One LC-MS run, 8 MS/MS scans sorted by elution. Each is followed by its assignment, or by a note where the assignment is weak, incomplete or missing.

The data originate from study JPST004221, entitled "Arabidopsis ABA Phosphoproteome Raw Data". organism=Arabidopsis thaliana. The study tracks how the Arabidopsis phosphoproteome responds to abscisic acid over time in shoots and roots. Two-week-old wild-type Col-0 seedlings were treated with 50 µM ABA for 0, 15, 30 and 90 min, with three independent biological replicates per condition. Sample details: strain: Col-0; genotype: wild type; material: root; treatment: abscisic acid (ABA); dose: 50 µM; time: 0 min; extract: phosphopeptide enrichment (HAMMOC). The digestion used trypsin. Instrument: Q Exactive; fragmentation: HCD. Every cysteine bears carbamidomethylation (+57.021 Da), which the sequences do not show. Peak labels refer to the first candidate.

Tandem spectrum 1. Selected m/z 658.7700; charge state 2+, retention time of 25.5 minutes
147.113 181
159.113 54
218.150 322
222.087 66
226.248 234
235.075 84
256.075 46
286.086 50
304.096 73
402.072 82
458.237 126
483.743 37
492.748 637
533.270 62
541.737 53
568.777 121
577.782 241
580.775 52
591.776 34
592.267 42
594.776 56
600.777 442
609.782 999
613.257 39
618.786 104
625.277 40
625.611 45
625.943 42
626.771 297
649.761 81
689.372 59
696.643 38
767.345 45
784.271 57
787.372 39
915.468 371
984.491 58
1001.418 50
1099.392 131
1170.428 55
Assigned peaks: y1 at 147.113, y2 at 218.150, b2 at 235.075, b3-H3PO4 at 304.096, b3 at 402.072, y7++ at 458.237, y8-H3PO4++ at 492.748, y4 at 533.270, y8++ at 541.737, precursor-H3PO4++ at 609.782, precursor-CH4SO++ at 626.771, precursor-H2O++ at 649.761, y5 at 689.372, b6 at 784.271, y7 at 915.468, y8-H3PO4 at 984.491, b8-H3PO4 at 1001.418, b8 at 1099.392, b9 at 1170.428
Hits:
1. M(ox)SS(ph)PERWEAK (confidence 99%)
Matched intensity: 67%

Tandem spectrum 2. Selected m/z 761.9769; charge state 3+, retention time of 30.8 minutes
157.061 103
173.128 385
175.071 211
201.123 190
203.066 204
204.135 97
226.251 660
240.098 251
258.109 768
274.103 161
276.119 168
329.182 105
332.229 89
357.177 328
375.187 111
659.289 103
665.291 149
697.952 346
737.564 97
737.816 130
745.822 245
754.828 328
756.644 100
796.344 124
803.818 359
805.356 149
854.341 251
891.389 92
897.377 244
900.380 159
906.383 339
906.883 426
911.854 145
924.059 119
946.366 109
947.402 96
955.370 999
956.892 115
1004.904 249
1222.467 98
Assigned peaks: b2-H2O at 157.061, internal TV-CO at 173.128, b2 at 175.071, internal TV at 201.123, internal SD at 203.066, y2 at 204.135, b3-H2O at 258.109, b3 at 276.119, y3 at 332.229, b4-H2O at 357.177, b4 at 375.187, y14-H3PO4++ at 754.828, y14++ at 803.818, y15-H3PO4++ at 805.356, y15++ at 854.341, y17-H3PO4++ at 906.383, y17-H3PO4++ 13C at 906.883, y16++ at 911.854, y17-H2O++ at 946.366, y17++ at 955.370, y18++ at 1004.904, y10 at 1222.467
Hits:
1. SSTVSDTPSAEYEDNSS(ph)DKGK (confidence 45%)
2. SSTVSDTPSAEYEDNS(ph)SDKGK (confidence 40%)

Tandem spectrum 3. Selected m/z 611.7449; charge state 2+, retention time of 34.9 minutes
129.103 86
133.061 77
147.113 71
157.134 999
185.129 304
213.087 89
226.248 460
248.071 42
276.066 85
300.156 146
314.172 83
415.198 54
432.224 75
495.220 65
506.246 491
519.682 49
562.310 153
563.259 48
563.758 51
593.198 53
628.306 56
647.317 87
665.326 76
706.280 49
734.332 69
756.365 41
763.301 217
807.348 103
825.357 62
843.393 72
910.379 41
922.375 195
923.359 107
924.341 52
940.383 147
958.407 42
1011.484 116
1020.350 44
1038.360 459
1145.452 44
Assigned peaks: y1-H2O at 129.103, y1 at 147.113, a2 at 157.134, b2 at 185.129, internal DC-CO at 248.071, internal DC at 276.066, b3 at 300.156, y9++ at 519.682, y7-H3PO4 at 665.326, y6 at 706.280, y7 at 763.301, y8-H3PO4 at 825.357, y9-H3PO4 at 940.383, y9-H2O at 1020.350, y9 at 1038.360
Hits:
1. AIDCGSASS(ph)FK (confidence 40%)
2. AIDCGSAS(ph)SFK (confidence 40%)
3. AIDCGS(ph)ASSFK (confidence 20%)

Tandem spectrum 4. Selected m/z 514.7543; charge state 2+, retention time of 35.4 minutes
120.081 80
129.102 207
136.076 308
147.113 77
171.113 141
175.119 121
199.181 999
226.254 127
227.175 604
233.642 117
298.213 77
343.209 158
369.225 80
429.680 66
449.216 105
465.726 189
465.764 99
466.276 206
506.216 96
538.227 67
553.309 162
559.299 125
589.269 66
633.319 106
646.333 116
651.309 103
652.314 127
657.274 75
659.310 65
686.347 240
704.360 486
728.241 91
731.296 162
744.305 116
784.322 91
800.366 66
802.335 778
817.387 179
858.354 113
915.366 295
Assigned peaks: y1-H2O at 129.102, y1 at 147.113, a2 at 199.181, b2 at 227.175, b3 at 298.213, precursor-H3PO4++ at 465.764, y7-H3PO4 at 633.319, y8-H3PO4 at 704.360, y7 at 731.296, y8-H2O at 784.322, y8 at 802.335
Hits:
1. LLASSS(ph)SVGK (confidence 30%)
2. LLASSSS(ph)VGK (confidence 30%)
3. LLASS(ph)SSVGK (confidence 20%)
4. LLAS(ph)SSSVGK (confidence 5%)

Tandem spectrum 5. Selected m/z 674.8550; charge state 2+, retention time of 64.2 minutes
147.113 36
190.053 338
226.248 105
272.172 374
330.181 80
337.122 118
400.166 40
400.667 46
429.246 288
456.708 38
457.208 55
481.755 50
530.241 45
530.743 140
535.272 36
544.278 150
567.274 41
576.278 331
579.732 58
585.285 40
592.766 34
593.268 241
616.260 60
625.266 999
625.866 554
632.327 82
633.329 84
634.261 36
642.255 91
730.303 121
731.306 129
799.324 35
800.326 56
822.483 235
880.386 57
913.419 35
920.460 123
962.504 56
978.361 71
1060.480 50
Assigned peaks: y1 at 147.113, y4 at 429.246, y5 at 544.278, precursor-H3PO4++ at 625.866, b8-H3PO4 at 822.483, b8 at 920.460
Hits:
1. RVLS(ph)GLVDPNAK (confidence 90%)
Matched intensity: 25%

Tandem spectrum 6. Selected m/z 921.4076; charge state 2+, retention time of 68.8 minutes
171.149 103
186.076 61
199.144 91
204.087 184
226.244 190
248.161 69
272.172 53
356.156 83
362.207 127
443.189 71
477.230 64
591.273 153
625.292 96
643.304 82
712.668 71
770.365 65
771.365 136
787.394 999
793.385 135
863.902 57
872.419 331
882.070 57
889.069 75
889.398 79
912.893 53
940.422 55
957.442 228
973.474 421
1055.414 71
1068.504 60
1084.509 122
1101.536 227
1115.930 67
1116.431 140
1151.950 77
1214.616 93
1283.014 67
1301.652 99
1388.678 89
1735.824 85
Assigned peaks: y2 at 248.161, b4-H3PO4 at 356.156, b5-H3PO4 at 443.189, y4 at 477.230, y5 at 591.273, b7-H3PO4 at 643.304, y7-NH3 at 770.365, b8-H3PO4 at 771.365, y7 at 787.394, y14-H3PO4++ at 793.385, precursor-H3PO4++ at 872.419, precursor-NH3++ at 912.893, b9-H3PO4 at 957.442, y8 at 973.474, b9 at 1055.414, y9-NH3 at 1084.509, y9 at 1101.536, y10 at 1214.616, y11 at 1301.652, y12 at 1388.678
Hits:
1. SAS(ph)QSSIQWPVNNDTK (confidence 75%)
2. S(ph)ASQSSIQWPVNNDTK (confidence 20%)

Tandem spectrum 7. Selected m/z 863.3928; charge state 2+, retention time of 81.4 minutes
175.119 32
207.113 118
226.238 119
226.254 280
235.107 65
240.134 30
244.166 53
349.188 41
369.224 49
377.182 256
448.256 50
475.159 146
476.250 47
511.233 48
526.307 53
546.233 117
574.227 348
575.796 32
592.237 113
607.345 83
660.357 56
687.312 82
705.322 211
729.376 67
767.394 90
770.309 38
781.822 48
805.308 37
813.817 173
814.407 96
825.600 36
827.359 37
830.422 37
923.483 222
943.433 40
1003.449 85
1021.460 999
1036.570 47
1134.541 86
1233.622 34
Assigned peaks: b4-H2O at 475.159, y9++ at 511.233, b5-H2O at 574.227, b5 at 592.237, b6-H3PO4 at 607.345, y6 at 660.357, b6-H2O at 687.312, b6 at 705.322, y7-H3PO4 at 729.376, precursor-H3PO4++ at 814.407, y7 at 827.359, y9-H3PO4 at 923.483, y9-H2O at 1003.449, y9 at 1021.460, y10-H3PO4 at 1036.570, y10 at 1134.541, y11 at 1233.622
Hits:
1. EPS(ph)VVIPPS(ph)PETVSK (confidence 85%)
Matched intensity: 60%

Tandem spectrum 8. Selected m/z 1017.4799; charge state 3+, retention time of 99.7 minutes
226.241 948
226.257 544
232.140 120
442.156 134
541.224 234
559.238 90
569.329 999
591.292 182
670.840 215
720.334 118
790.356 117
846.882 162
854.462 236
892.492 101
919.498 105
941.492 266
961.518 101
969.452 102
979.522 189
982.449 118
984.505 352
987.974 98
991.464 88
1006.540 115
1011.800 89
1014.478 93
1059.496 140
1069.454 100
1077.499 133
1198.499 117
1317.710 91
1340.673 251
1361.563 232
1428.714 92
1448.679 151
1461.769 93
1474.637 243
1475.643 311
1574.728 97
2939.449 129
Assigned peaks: y5 at 569.329, y13++ at 670.840, b7 at 790.356, y8 at 854.462, b9-H3PO4 at 892.492, y9 at 941.492, b10-H3PO4 at 979.522, precursor-NH3+++ at 1011.800, b10-H2O at 1059.496, b10 at 1077.499, y13 at 1340.673
Hits:
1. FPAS(ph)PPISLSPSSSSTSPSSQSPSTPPDLK (confidence 55%)